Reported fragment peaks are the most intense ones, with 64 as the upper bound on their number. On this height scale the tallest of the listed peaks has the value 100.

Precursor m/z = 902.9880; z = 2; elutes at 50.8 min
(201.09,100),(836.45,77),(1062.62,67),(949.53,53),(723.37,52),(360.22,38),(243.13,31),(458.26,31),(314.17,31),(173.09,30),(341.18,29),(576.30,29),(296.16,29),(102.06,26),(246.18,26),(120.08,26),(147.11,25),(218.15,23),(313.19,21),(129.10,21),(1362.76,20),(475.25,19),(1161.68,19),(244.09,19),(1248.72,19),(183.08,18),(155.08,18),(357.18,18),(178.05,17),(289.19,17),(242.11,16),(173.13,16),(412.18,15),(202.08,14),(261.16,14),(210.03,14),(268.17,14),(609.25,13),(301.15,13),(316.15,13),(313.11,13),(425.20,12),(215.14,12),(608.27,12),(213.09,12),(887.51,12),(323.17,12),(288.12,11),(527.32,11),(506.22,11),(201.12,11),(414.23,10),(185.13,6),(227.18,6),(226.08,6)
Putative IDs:
1. EALENSVLILFTDAAAK - firm, 99%
Mass error: -0.2 ppm
Intensity explained: 74%
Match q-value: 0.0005
Observed mass: 1803.961 Da
Fragment assignments: 102.06 a1; 120.08 F immonium; 129.10 y1-H2O; 147.11 y1; 173.09 a2; 183.08 b2-H2O; 185.13 int AL; 201.09 b2; 201.12 y2-NH3; 202.08 int NS; 215.14 int LE-CO; 218.15 y2; 226.08 int EN-H2O; 227.18 int LI; 243.13 int LE; 244.09 int EN; 261.16 int LF; 288.12 int TDA; 289.19 y3; 296.16 b3-H2O; 301.15 int NSV; 314.17 b3; 357.18 int LEN; 360.22 y4; 414.23 int NSVL; 425.20 b4-H2O; 475.25 y5; 576.30 y6; 723.37 y7; 836.45 y8; 949.53 y9; 1062.62 y10; 1161.68 y11; 1248.72 y12; 1362.76 y13

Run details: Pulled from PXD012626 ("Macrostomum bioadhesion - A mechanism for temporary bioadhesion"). Sample organism: Macrostomum lignano. Recorded for this sample: strain: DV1; material: adhesive footprints. The proteins were cleaved with trypsin. Note that the data were acquired on Q Exactive with HCD fragmentation.